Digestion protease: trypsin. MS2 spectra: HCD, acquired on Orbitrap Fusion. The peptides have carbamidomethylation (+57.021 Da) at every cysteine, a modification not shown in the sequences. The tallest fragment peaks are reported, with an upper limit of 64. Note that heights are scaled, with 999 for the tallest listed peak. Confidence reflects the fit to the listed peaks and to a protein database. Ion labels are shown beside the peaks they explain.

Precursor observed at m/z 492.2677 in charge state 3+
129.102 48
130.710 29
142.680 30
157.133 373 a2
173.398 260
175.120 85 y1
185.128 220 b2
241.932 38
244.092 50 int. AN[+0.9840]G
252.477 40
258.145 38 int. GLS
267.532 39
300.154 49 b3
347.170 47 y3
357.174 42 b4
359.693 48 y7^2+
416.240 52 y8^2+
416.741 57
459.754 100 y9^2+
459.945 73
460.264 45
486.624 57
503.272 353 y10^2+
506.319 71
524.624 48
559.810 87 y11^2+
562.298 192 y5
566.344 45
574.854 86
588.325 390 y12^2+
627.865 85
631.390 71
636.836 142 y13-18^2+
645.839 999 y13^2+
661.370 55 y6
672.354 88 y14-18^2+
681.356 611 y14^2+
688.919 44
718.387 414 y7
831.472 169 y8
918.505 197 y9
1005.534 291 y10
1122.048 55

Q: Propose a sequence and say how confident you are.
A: LAN[+0.9840]GLSSLGVSKGDR [99%]

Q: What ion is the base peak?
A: The ion y13^2+ gives the peak at m/z 645.839; it corresponds to the last 13 residues (NGLSSLGVSKGDR), charge 2+.

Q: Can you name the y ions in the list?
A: y1, y3, y5, y6, y7, y8, y9, y10, y11, y12, y13 and y14.